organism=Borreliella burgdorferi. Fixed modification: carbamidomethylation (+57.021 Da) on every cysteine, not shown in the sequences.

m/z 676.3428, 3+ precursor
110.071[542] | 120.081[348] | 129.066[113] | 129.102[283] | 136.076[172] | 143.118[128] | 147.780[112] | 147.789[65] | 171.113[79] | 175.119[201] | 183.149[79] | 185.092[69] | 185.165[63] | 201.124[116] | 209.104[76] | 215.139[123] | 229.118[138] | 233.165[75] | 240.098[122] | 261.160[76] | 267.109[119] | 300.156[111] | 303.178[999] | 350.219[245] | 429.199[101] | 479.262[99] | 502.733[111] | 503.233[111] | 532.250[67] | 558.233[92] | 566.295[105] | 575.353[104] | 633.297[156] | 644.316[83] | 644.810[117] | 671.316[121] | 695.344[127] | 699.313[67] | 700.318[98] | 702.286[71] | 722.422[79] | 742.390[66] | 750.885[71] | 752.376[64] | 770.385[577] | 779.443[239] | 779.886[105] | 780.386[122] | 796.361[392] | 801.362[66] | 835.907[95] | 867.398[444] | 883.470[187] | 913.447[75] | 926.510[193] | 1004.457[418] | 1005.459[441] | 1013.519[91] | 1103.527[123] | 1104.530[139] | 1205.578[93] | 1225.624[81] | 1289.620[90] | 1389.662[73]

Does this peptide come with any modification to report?
Yes. On the peptide: oxidation on M10.

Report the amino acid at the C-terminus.
Residue: arginine (R).

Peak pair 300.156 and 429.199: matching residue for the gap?
The interval measures 129.043 and matches glutamate (E), residue mass 129.043.

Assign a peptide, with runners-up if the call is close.
VEAEVPLSEM(+15.99)FGFSTVLR, probability 99%

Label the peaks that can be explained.
- imm. F, 120.081
- y1, 175.119
- a2, 201.124
- b2, 229.118
- b3, 300.156
- b4, 429.199
- y5, 575.353
- y6, 722.422
- y7, 779.443
- y8, 926.510
- y11-CH4SO, 1225.624
- y11, 1289.620